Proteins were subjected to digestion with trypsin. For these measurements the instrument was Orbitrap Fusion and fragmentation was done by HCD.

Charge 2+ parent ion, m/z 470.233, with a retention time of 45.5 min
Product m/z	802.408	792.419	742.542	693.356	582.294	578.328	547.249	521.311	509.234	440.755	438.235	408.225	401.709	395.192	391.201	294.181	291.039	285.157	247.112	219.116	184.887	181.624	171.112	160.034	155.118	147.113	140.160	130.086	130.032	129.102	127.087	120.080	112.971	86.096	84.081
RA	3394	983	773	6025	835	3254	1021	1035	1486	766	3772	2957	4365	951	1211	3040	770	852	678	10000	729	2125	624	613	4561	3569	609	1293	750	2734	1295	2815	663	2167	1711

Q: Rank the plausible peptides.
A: M[Oxidation]VDGLNFK, probability 0.99

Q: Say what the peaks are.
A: 147.113: y1 +K | 294.181: y2 +F | 408.225: y3 +N | 521.311: y4 +L | 578.328: y5 +G | 693.356: y6 +D | 792.419: y7 +V | 247.112: b2 +M[Oxidation]V | 129.102: y1-H2O | 130.086: y1-NH3 | 391.201: y3-NH3 | 219.116: a2 | 438.235: p-CH4SO++ | 171.112: GL internal | 285.157: GLN internal | 84.081: imm. K-NH3 | 86.096: imm. L/I | 120.080: imm. F

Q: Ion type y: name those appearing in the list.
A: y1, y2, y3, y4, y5, y6 and y7.